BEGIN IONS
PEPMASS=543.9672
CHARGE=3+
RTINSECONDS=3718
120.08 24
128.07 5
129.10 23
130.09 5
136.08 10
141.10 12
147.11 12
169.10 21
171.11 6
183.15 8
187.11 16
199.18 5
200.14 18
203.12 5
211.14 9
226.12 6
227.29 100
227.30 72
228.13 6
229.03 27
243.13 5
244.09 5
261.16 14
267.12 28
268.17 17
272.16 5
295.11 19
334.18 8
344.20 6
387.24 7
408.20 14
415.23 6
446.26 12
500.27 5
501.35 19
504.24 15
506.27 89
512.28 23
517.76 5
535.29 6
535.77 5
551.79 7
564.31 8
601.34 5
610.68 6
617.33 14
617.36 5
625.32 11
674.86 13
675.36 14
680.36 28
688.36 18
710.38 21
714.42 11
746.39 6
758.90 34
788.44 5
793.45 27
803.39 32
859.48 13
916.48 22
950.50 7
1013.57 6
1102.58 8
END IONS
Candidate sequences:
1. IPAVFK[Carboxymethyl]IDALNENK	more likely than not, 75%
Neutral mass: 1628.880 Da
Ions assigned: 120.08 is immonium F, 129.10 is y1-H2O, 130.09 is y1-NH3, 147.11 is y1, 183.15 is a2, 211.14 is b2, 261.16 is y2, 268.17 is PAV internal, 504.24 is y4, 506.27 is y13(3+), 551.79 is y9(2+), 601.34 is PAVFK[Carboxymethyl] internal, 617.33 is y5, 625.32 is y10(2+), 674.86 is y11(2+), 675.36 is y11(2+) isotope, 688.36 is y6, 710.38 is y12(2+), 714.42 is b6, 758.90 is y13(2+), 803.39 is y7, 916.48 is y8, 1013.57 is b9, 1102.58 is y9

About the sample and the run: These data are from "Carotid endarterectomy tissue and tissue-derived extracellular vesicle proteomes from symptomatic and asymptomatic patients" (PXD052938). Material from Homo sapiens was analysed. Tissue was pulverised and extracted in RIPA buffer. EVs were isolated by collagenase digestion, size exclusion chromatography and density gradient ultracentrifugation. Digestion used the PreOmics iST kit (Lys-C/trypsin). Label-free LC-MS/MS was run on an Orbitrap Exploris 480. Enzyme: trypsin. The measurements used Orbitrap Exploris 480 as the mass spectrometer and HCD for fragmentation.